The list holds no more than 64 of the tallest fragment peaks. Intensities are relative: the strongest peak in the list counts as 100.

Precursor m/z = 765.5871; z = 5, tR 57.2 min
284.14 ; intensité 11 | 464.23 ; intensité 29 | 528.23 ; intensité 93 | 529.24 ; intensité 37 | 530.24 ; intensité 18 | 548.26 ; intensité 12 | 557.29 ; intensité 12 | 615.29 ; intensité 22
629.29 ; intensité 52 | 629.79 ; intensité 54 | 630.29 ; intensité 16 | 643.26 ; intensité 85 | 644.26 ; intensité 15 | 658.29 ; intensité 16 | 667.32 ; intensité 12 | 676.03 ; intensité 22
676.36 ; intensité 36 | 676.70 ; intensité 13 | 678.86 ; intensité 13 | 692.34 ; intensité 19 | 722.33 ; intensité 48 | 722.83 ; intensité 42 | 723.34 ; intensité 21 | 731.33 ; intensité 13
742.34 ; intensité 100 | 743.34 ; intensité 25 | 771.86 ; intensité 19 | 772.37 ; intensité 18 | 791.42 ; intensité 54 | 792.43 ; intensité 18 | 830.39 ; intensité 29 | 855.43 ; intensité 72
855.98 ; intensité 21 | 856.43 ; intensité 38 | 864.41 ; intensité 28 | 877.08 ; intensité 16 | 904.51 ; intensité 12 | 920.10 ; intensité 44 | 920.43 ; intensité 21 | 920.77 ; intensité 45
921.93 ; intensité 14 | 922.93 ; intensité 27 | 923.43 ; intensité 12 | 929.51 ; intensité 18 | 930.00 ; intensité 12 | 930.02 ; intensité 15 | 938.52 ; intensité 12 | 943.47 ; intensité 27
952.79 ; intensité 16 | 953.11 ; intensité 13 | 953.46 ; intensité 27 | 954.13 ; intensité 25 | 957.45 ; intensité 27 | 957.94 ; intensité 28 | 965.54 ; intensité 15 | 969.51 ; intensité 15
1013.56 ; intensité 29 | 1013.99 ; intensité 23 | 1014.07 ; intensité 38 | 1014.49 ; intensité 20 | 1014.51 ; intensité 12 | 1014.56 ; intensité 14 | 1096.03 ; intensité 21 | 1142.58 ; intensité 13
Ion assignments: y2+ 284.14, y4+ 528.23, y5+ 643.26, y6+ 742.34, y7+ 855.43, b11++ 629.79, b12++ 722.33, b13++ 771.86, b15++ 864.41, b17++ 957.45, b18++ 1014.07, b18+++ 676.36, b23+++ 920.10, y4+ isotope 529.24, y5+ isotope 644.26, y6+ isotope 743.34
Best match: HC(+57.02)GGLRVLNSYWVNADAIYKYFEVILVDPM(+15.99)HK
Certainty: 0.98
Monoisotopic mass: 3822.9014 Da
Error: -0.6 ppm
Share of listed intensity explained: 42%
Bond coverage: 12 of 31
Protein: Ribosomal protein L15 (A0A7L5NT13)
Residues: 109-140
Order not shown by the fragments: H1-Y11, N14-A15, D16-A17, Y19-E23, V24-I25, P29-M30, H31-K32

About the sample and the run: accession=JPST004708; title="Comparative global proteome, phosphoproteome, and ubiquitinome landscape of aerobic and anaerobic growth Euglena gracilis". The sample was prepared from Euglena gracilis. Conditions of this sample: strain: NIES-48; material: cells; treatment: anaerobic (sealed, dark, no shaking, 2 days); medium: nitrogen-free modified Cramer-Myers medium pH 3.5; extract: K-epsilon-GG ubiquitin remnant peptide enrichment; method: timsTOF HT, 60 min gradient, DDA. The protease here was trypsin. The fragment scans are low resolution (about ±0.5 m/z).